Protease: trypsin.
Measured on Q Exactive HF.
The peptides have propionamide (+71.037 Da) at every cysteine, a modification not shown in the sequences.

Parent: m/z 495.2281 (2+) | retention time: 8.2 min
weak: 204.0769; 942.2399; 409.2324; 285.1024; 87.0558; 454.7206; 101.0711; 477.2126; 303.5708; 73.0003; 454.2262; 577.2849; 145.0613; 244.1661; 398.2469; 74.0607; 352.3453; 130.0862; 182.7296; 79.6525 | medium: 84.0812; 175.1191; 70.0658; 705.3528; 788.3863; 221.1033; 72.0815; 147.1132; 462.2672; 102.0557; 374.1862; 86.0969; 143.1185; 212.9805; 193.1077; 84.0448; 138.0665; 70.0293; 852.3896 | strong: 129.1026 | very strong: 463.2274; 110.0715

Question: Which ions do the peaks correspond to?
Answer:
y1	175.1191
y4	462.2672
y6	705.3528
y7	852.3896
b2	285.1024
y7-CH4SO	788.3863
b2-CH4SO	221.1033
parent-CH4SO++	463.2274
imm Q-NH3	84.0448
imm L/I	86.0969
imm Q	101.0711
imm H	110.0715

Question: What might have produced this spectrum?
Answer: HM[Oxidation]QDLSSR
Confidence: confident, 99%
Runners-up: -

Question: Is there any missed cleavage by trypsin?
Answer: No, none.

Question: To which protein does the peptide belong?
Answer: LDL receptor related protein associated protein 1 (LRPAP1, A0A3Q1MD85), residues 351 to 358.

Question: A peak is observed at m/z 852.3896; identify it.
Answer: m/z 852.3896 is identified as y7, representing the last 7 residues (MQDLSSR), charge 1+.

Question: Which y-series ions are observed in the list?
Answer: y1, y4, y6 and y7.